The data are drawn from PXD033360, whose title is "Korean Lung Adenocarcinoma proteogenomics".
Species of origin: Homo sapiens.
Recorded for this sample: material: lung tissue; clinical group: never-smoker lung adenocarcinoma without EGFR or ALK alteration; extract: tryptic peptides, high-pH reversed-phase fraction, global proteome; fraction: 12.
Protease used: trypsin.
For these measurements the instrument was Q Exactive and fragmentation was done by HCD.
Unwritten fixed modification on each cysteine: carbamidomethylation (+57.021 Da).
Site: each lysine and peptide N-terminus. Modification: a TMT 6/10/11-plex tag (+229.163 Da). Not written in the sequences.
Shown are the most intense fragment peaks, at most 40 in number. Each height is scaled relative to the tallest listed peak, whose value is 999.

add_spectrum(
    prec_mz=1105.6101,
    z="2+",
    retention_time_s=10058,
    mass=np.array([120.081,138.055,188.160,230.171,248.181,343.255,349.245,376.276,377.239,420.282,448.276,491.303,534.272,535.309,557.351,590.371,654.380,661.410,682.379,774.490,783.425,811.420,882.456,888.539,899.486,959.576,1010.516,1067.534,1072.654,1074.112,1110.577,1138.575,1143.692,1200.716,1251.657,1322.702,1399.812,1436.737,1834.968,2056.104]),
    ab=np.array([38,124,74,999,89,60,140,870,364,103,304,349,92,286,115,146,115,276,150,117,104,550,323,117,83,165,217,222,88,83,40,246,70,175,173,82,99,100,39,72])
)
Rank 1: FASFEAQGALANIAVDK (99%)
Chemical formula: C95[13C]8H162N22[15N]2O29; Theoretical neutral mass: 2209.2149 Da; Intensity explained: 90%; Bonds covered: 16 of 16; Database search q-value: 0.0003; Source protein: HLA class II histocompatibility antigen, DR alpha chain (HLA-DRA, P01903); Protein positions: 76-92; Neutral mass: 2209.206 Da
Marked peaks:
m/z 230.171: cleaved tag
m/z 376.276: y1
m/z 811.420: b5
m/z 377.239: b1
m/z 491.303: y2
m/z 882.456: b6
m/z 448.276: b2
m/z 535.309: b3
m/z 661.410: y4
m/z 1138.575: b9
m/z 1067.534: b8
m/z 1010.516: b7
m/z 1200.716: y10
m/z 1251.657: b10
m/z 959.576: y7
m/z 682.379: b4
m/z 590.371: y3
m/z 349.245: a1
m/z 774.490: y5
m/z 888.539: y6
m/z 654.380: a4
m/z 783.425: a5
m/z 420.282: a2
m/z 1436.737: b12
m/z 1399.812: y12
m/z 1072.654: y8
m/z 1322.702: b11
m/z 1143.692: y9
m/z 1110.577: a9
m/z 1834.968: b16
m/z 120.081: F immonium